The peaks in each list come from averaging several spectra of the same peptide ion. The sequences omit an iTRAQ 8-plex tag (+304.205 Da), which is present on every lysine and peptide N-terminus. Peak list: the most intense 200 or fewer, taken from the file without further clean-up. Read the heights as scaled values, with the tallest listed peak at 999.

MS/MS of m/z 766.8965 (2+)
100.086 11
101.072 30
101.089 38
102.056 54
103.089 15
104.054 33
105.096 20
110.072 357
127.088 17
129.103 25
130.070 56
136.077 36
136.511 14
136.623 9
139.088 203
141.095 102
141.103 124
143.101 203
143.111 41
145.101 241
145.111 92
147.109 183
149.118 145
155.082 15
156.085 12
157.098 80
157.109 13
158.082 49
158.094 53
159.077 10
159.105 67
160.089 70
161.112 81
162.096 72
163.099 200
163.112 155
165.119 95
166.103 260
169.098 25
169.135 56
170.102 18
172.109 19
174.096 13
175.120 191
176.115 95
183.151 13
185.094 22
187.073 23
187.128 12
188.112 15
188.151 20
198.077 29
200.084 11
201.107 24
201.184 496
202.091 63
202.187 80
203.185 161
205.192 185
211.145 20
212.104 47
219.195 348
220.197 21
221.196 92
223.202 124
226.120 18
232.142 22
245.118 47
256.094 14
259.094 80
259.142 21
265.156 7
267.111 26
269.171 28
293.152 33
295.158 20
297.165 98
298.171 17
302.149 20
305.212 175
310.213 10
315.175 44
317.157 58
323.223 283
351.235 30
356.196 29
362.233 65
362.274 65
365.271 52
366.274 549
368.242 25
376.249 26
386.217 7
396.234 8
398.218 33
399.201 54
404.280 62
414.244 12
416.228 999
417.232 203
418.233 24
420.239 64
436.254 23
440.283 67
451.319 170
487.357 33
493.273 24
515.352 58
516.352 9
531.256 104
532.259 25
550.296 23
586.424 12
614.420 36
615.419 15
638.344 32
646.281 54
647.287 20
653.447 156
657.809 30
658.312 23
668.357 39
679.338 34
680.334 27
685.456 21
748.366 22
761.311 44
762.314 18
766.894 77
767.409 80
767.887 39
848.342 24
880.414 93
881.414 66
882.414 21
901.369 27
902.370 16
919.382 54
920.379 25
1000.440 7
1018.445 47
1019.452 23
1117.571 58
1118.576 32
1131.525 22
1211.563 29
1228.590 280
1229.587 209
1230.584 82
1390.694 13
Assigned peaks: [(157.109, "y1-H2O"), (158.094, "y1-NH3"), (175.120, "y1"), (232.142, "y2"), (302.149, "y3-NH3"), (305.212, "intact tag"), (398.218, "y4-H2O"), (399.201, "y4-NH3"), (416.228, "y4"), (417.232, "y4 iso1"), (418.233, "y4 iso2"), (487.357, "a2"), (515.352, "b2"), (516.352, "b2 iso1"), (531.256, "y5"), (532.259, "y5 iso1"), (586.424, "a3"), (614.420, "b3"), (615.419, "b3 iso1"), (646.281, "y6"), (647.287, "y6 iso1"), (685.456, "b4"), (761.311, "y7"), (762.314, "y7 iso1"), (766.894, "p++"), (848.342, "y8"), (901.369, "y9-H2O"), (902.370, "y9-H2O iso1"), (919.382, "y9"), (920.379, "y9 iso1"), (1000.440, "y10-H2O"), (1018.445, "y10"), (1019.452, "y10 iso1"), (1117.571, "b8"), (1118.576, "b8 iso1"), (1131.525, "y11")]
Leading candidate: PLVASDDDPSGR [99%]
Formula: C57[13C]7H105N18[15N]O24
Intensity explained: 23%
Cleavages seen: 10 of 11
Protein: Anaerobic glycerol-3-phosphate dehydrogenase subunit A (glpA, P0A9C0)
Organism: Escherichia coli

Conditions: The sample originates from Escherichia coli. The method of fragmentation was HCD.